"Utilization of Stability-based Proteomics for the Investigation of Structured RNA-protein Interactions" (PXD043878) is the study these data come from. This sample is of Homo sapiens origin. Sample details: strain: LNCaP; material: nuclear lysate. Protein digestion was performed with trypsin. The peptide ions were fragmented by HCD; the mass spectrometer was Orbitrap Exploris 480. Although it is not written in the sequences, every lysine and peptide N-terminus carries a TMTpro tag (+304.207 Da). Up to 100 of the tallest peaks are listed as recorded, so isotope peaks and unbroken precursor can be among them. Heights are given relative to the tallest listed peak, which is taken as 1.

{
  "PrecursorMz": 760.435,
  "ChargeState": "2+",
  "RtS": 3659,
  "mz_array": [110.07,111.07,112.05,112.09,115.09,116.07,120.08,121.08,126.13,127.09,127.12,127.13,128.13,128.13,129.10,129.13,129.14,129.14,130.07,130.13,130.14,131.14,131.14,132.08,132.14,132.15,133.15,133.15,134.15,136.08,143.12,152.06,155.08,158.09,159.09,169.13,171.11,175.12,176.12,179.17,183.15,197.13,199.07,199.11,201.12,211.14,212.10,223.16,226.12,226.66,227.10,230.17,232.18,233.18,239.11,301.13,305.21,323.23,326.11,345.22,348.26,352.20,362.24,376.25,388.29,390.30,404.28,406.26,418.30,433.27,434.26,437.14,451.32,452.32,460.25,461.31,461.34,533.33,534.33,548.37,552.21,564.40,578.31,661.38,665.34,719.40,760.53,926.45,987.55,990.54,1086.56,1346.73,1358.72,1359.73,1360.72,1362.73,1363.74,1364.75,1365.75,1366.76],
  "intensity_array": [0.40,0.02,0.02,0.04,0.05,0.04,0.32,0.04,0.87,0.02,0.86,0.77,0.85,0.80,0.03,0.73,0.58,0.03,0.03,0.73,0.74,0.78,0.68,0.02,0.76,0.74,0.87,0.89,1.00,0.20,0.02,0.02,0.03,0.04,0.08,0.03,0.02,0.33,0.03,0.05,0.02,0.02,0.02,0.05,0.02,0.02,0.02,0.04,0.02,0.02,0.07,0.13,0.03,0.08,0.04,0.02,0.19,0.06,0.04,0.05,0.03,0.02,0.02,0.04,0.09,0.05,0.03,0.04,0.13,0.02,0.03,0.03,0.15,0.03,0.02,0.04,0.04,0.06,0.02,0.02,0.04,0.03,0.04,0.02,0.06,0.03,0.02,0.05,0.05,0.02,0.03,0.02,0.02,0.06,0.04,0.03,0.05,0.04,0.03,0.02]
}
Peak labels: imm(R-17) = 112.09, tag reporter = 126.13, tag reporter = 127.12, tag reporter = 127.13, tag reporter = 128.13, tag reporter = 128.13, tag reporter = 129.13, tag reporter = 129.14, tag reporter = 129.14, tag reporter = 130.13, tag reporter = 130.14, tag reporter = 131.14, tag reporter = 131.14, tag reporter = 132.14, tag reporter = 132.15, tag reporter = 133.15, tag reporter = 133.15, tag reporter = 134.15, y1-17 = 158.09, y1 = 175.12, y1 13C = 176.12, cleaved tag = 305.21, a1 = 390.30, b1 = 418.30, b2 = 533.33, b2 13C = 534.33, b3 = 661.38, y8 = 987.55, b6 = 990.54
Assignment: LDQLSEIIER
Chance of being right: 99%
Close rivals: none in contention
Formula: C60[13C]7H115N15[15N]2O22 | Backbone bonds with an ion: 5 of 9 | Source protein: Helicase SRCAP (SRCAP, Q6ZRS2) | Location: 1966-1975 | Taxon: Homo sapiens